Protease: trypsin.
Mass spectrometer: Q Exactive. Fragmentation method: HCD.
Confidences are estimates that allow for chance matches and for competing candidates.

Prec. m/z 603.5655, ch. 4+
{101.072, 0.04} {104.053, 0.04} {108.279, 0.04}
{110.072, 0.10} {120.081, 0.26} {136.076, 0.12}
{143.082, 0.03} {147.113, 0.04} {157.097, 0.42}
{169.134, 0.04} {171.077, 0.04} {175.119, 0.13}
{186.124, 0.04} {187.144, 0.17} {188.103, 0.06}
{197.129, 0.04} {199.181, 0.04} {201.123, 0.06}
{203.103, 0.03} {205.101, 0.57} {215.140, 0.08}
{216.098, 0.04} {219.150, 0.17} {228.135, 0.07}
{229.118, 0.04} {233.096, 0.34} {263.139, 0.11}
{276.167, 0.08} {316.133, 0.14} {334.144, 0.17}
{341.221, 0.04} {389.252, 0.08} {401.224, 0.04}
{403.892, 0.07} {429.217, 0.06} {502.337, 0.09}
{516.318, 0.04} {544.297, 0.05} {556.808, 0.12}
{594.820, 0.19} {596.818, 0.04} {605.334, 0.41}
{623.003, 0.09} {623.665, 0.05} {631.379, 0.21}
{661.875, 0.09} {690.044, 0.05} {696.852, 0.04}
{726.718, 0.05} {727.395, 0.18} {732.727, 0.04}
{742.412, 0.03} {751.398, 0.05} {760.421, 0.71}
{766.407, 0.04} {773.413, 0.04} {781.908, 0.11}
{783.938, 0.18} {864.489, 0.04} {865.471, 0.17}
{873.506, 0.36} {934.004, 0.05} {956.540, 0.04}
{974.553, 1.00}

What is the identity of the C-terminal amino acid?
R, arginine.

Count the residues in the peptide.
20 amino acid residues.

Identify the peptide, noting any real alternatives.
  NTESIHYLMLPPVREDLIDR: 0.99

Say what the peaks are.
175.119 (y1 +R) | 516.318 (y4 +LID) | 556.808 (y9^2) | 605.334 (y10^2 +P) | 403.892 (y10^3) | 661.875 (y11^2 +L) | 727.395 (y12^2 +M) | 783.938 (y13^2 +L) | 865.471 (y14^2 +Y) | 934.004 (y15^2 +H) | 623.003 (y15^3) | 732.727 (y18^3 +ESI) | 766.407 (y19^3 +T) | 216.098 (b2 +NT) | 596.818 (y10-NH3^2) | 188.103 (a2) | 104.053 (immonium M) | 110.072 (immonium H) | 136.076 (immonium Y)

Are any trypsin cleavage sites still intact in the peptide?
The missed-cleavage count is 1, with no cut after R14.

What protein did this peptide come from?
Isoleucine--tRNA ligase, cytoplasmic (IARS, A0A8V1AAK5, Gallus gallus), residues 814 to 833.

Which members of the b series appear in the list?
b2.

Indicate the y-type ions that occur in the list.
y1, y4, y9, y10, y11, y12, y13, y14, y15, y18 and y19.